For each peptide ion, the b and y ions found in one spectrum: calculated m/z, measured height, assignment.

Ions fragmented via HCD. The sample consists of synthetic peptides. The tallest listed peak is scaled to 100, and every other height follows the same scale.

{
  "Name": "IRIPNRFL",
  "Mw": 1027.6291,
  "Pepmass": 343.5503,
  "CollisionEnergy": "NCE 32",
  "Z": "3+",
  "ions": [[132.102,16,"y1"],[270.192,100,"b2"],[279.170,10,"y2"],[375.740,22,"b6++"],[383.277,38,"b3"],[435.271,29,"y3"],[458.280,31,"y7++"],[549.314,43,"y4"],[646.367,33,"y5"]]
}

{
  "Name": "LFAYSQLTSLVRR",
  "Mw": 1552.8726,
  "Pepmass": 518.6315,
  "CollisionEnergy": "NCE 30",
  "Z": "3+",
  "ions": [[175.119,2,"y1"],[261.160,10,"b2"],[332.197,2,"b3"],[366.230,1,"y6++"],[422.772,1,"y7++"],[430.288,1,"y3"],[486.801,2,"y8++"],[530.317,10,"y9++"],[543.373,1,"y4"],[611.849,22,"y10++"],[630.405,1,"y5"],[647.367,100,"y11++"],[720.902,29,"y12++"],[731.452,1,"y6"],[844.536,1,"y7"],[1059.627,1,"y9"]]
}

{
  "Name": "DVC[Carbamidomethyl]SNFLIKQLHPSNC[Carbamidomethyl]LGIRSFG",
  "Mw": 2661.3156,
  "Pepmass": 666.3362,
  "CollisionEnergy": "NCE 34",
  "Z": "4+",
  "ions": [[215.103,65,"b2"],[223.108,7,"y2"],[375.133,8,"b3"],[466.241,20,"y4"],[571.967,5,"y15+++"],[579.325,17,"y5"],[604.298,43,"y11++"],[636.346,100,"y6"],[672.828,13,"y12++"],[749.430,20,"y7"],[816.747,7,"y21+++"],[857.446,28,"y15++"],[909.461,16,"y8"],[913.988,25,"y16++"],[970.530,11,"y17++"],[1023.504,21,"y9"],[1110.536,13,"y10"],[1207.589,76,"y11"],[1344.648,9,"y12"]]
}

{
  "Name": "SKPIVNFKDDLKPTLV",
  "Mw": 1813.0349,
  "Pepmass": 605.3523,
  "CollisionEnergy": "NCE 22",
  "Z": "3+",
  "ions": [[118.086,1,"y1"],[216.134,29,"b2"],[231.170,1,"y2"],[313.187,1,"b3"],[426.271,1,"b4"],[429.271,6,"y4"],[457.777,1,"b8++"],[514.803,1,"y9++"],[515.290,1,"b9++"],[525.340,1,"b5"],[557.366,1,"y5"],[572.803,1,"b10++"],[588.337,1,"y10++"],[629.346,1,"b11++"],[639.382,1,"b6"],[645.359,1,"y11++"],[670.450,2,"y6"],[693.393,1,"b12++"],[694.893,3,"y12++"],[741.919,5,"b13++"],[751.435,2,"y13++"],[785.477,1,"y7"],[786.451,1,"b7"],[792.443,1,"b14++"],[799.961,100,"y14++"],[848.985,1,"b15++"],[900.504,2,"y8"],[914.546,1,"b8"],[1028.599,1,"y9"],[1175.667,1,"y10"],[1257.684,1,"b11"],[1289.710,1,"y11"],[1388.778,1,"y12"]]
}

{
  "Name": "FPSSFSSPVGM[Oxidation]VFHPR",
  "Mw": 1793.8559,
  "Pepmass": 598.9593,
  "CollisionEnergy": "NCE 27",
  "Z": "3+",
  "ions": [[175.119,8,"y1"],[205.119,10,"y3++"],[245.128,50,"b2"],[272.172,91,"y2"],[278.653,12,"y4++"],[328.187,12,"y5++"],[332.160,17,"b3"],[401.705,20,"y6++"],[409.231,52,"y3"],[419.193,33,"b4"],[430.216,56,"y7++"],[479.750,3,"y8++"],[528.276,71,"y9++"],[556.299,94,"y4"],[566.261,9,"b5"],[571.792,30,"y10++"],[615.308,43,"y11++"],[653.293,5,"b6"],[655.367,47,"y5"],[688.843,33,"y12++"],[732.359,37,"y13++"],[740.325,37,"b7"],[762.353,11,"b14++"],[775.875,100,"y14++"],[802.403,12,"y6"],[824.401,25,"y15++"],[859.424,63,"y7"],[936.446,15,"b9"],[958.493,9,"y8"],[993.468,19,"b10"],[1055.546,20,"y9"],[1140.503,11,"b11"],[1142.578,5,"y10"],[1229.609,3,"y11"],[1239.571,5,"b12"],[1376.678,1,"y12"],[1386.640,2,"b13"]]
}

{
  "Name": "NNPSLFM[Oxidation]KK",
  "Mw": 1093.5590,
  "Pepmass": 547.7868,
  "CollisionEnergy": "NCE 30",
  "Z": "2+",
  "ions": [[147.113,4,"y1"],[229.093,49,"b2"],[275.208,3,"y2"],[326.146,3,"b3"],[385.217,1,"y6++"],[422.243,5,"y3"],[433.744,65,"y7++"],[490.765,14,"y8++"],[526.262,1,"b5"],[569.312,11,"y4"],[682.396,9,"y5"],[769.428,13,"y6"],[866.480,100,"y7"]]
}

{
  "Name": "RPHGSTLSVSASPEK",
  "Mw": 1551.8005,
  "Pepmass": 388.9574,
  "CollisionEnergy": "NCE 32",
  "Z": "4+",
  "ions": [[147.113,35,"y1"],[187.108,12,"y3++"],[196.114,5,"b3++"],[224.624,7,"b4++"],[254.161,45,"b2"],[268.140,14,"b5++"],[276.155,16,"y2"],[309.658,40,"y6++"],[318.664,35,"b6++"],[373.208,100,"y3"],[375.206,18,"b7++"],[391.220,9,"b3"],[418.722,22,"b8++"],[448.242,7,"b4"],[460.240,49,"y4"],[531.277,19,"y5"],[535.274,13,"b5"],[618.309,82,"y6"],[636.321,52,"b6"],[717.378,7,"y7"],[749.405,21,"b7"],[836.437,14,"b8"]]
}

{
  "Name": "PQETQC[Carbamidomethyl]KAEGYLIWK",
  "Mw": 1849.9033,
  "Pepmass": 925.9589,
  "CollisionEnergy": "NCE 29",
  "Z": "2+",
  "ions": [[147.113,18,"y1"],[226.119,36,"b2"],[333.192,100,"y2"],[355.161,32,"b3"],[446.276,19,"y3"],[456.209,11,"b4"],[536.740,6,"b9++"],[559.360,7,"y4"],[584.267,15,"b5"],[703.324,19,"b12++"],[744.298,8,"b6"],[759.867,9,"b13++"],[779.445,17,"y6"],[813.403,9,"y13++"],[872.393,22,"b7"],[877.433,11,"y14++"],[943.430,7,"b8"],[979.525,9,"y8"],[1072.473,17,"b9"],[1107.620,11,"y9"],[1267.650,12,"y10"],[1292.558,10,"b11"],[1405.642,23,"b12"],[1518.726,31,"b13"],[1625.799,12,"y13"]]
}